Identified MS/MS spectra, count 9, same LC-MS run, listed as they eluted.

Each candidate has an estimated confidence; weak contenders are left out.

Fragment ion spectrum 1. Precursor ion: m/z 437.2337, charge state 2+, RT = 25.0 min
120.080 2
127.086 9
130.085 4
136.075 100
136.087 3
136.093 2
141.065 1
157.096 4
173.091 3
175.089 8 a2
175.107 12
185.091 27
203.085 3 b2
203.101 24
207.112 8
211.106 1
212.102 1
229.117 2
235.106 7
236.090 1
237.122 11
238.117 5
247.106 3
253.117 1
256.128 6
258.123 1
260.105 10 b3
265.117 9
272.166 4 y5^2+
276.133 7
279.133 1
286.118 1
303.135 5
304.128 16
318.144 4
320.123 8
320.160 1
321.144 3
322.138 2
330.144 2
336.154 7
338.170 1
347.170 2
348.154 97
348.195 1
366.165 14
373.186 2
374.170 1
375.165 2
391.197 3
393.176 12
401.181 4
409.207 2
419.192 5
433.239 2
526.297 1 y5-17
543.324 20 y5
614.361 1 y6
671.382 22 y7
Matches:
* AMGAPATVR 0.90
Intensity explained: 13%; Cleavages seen: 3 of 8; Residues whose order the peaks leave open: A1-M2, P5-R9

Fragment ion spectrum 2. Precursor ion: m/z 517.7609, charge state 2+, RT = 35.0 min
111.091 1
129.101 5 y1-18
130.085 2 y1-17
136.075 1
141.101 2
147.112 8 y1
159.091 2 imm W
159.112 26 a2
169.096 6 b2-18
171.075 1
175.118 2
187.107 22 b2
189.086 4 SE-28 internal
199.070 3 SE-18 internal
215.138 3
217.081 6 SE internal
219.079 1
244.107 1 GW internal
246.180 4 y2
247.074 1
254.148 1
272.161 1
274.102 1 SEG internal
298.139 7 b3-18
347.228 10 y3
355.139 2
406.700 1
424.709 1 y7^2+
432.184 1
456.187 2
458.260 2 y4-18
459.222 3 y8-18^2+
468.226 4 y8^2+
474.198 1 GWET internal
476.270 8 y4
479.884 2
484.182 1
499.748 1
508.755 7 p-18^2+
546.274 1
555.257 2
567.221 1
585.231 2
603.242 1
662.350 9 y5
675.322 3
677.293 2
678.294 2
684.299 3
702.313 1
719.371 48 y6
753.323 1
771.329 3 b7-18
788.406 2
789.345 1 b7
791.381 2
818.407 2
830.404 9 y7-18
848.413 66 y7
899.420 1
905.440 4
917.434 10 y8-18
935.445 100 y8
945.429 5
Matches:
* VSEGWETVK 0.99
Intensity explained: 86%; Cleavages seen: 8 of 8; Residues whose order the peaks leave open: none

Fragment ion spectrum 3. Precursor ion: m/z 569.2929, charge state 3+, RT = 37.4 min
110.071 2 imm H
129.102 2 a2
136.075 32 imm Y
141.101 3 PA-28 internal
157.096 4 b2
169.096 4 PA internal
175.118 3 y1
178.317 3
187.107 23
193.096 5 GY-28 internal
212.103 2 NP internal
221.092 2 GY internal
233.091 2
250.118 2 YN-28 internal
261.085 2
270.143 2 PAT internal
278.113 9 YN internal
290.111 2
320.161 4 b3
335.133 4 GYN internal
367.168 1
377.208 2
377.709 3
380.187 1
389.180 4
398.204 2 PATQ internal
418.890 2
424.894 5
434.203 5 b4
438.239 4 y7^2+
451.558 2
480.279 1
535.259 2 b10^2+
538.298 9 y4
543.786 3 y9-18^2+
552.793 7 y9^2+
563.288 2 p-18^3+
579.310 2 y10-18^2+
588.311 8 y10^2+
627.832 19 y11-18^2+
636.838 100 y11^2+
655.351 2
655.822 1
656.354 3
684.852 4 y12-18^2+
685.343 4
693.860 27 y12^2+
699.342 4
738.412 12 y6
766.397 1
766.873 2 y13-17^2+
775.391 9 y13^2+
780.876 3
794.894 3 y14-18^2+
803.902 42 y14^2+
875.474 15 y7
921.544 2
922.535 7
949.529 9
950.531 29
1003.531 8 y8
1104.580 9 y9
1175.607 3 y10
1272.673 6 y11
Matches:
* VGYNPATQHTVYTVR 0.99
Intensity explained: 76%; Cleavages seen: 12 of 14; Residues whose order the peaks leave open: Y12-V14

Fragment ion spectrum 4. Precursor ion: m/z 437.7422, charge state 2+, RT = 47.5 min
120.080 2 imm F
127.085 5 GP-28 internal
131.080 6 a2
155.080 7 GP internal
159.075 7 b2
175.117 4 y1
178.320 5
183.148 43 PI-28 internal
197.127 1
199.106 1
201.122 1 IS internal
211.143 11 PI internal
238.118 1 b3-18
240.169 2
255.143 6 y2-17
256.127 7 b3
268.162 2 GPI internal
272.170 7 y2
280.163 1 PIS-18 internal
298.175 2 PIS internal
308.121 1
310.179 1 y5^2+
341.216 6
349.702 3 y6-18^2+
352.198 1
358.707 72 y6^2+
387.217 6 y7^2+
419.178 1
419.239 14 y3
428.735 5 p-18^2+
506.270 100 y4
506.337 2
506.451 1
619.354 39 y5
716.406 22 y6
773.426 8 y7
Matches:
* TGPISFPR 0.99
Intensity explained: 95%; Cleavages seen: 7 of 7; Residues whose order the peaks leave open: none

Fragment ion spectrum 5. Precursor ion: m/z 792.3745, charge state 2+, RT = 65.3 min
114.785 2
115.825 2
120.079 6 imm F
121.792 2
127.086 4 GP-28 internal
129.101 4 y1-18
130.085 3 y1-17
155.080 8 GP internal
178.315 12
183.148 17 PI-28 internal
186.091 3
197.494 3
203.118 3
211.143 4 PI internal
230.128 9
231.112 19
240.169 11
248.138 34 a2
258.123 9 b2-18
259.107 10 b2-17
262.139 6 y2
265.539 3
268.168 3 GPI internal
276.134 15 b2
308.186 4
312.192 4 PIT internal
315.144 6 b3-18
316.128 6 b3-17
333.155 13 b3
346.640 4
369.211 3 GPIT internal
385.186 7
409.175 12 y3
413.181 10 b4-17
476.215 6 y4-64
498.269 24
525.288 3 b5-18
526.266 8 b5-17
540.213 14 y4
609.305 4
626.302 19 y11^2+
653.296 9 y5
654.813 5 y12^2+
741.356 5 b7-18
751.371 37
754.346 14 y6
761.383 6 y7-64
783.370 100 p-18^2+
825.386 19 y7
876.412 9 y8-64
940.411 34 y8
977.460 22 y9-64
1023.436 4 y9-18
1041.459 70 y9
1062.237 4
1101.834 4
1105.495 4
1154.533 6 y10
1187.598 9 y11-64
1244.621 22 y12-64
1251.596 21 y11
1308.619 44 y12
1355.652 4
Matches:
* QFGPITDATLMM(ox)DK 0.95
Intensity explained: 79%; Cleavages seen: 11 of 13; Residues whose order the peaks leave open: Q1-F2, D13-K14

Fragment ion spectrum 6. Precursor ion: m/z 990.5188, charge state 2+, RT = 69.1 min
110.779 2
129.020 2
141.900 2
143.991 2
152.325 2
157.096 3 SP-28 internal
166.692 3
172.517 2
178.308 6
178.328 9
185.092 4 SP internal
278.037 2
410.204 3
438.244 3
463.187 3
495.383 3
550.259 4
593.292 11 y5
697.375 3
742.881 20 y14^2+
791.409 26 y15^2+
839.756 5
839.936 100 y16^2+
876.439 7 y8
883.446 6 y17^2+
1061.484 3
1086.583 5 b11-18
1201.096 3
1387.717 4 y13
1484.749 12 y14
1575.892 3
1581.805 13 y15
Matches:
* TLSPPPPTIAEPSVPSFDK 0.90
Intensity explained: 76%; Cleavages seen: 7 of 18; Residues whose order the peaks leave open: T1-L2, P7-E11, P12-V14, P15-K19

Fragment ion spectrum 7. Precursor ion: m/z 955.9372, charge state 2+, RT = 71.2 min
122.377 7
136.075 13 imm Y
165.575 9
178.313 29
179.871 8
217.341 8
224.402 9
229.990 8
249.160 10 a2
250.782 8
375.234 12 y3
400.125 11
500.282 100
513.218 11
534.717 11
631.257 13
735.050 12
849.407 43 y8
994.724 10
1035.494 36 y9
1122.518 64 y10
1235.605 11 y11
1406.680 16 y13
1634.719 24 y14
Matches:
* IYC(nem)GNLSWGTNSDSLR 0.90
Intensity explained: 47%; Cleavages seen: 7 of 15; Residues whose order the peaks leave open: I1-Y2, G4-N5, G9-D13, S14-R16

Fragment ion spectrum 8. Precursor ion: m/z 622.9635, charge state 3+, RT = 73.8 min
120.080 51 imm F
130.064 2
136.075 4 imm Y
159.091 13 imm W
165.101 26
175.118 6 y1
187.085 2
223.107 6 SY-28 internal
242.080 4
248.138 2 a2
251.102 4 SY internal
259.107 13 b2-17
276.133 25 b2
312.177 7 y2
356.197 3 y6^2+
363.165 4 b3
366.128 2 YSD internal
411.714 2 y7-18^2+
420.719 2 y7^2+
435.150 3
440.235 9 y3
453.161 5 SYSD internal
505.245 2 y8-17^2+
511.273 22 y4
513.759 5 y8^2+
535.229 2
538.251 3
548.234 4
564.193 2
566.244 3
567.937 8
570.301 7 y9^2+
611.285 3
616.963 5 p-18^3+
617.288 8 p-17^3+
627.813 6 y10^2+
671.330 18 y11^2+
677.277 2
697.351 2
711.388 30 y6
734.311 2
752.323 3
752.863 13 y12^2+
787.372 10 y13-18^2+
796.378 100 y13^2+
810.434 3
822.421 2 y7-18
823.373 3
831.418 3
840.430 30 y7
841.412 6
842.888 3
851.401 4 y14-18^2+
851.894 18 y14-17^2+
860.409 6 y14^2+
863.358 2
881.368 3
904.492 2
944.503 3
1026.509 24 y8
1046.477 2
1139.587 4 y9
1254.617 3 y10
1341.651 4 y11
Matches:
* FQSYSDLWESIAQHR 0.99
Intensity explained: 83%; Cleavages seen: 13 of 14; Residues whose order the peaks leave open: S10-I11
Looks chimeric with: DLKPENLLLDENLNVK/3 at m/z 623.01, with b6 697.351, b7 810.434, y7 831.418, y8 944.503

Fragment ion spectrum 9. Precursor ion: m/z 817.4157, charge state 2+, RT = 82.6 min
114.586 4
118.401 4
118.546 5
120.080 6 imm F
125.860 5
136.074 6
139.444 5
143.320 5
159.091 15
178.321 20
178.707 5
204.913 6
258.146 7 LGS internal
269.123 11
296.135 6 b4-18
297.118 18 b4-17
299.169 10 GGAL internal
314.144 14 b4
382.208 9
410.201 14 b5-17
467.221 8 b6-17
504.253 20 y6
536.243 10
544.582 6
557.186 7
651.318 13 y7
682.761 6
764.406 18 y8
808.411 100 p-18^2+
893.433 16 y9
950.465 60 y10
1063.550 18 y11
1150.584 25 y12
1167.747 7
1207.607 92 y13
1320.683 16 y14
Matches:
* QGGALGSLGELFGGAGSR 0.99
Intensity explained: 77%; Cleavages seen: 9 of 17; Residues whose order the peaks leave open: Q1-A4, G13-R18

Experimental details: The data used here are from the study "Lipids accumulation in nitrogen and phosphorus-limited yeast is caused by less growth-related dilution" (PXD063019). Species in the dataset: Yarrowia lipolytica and Rhodotorula toruloides. Recorded for this sample: strain: IFO0880; material: cells; method: label-free data-dependent acquisition, Orbitrap Fusion Lumos. The digestion used trypsin. Precursor fragmentation: HCD.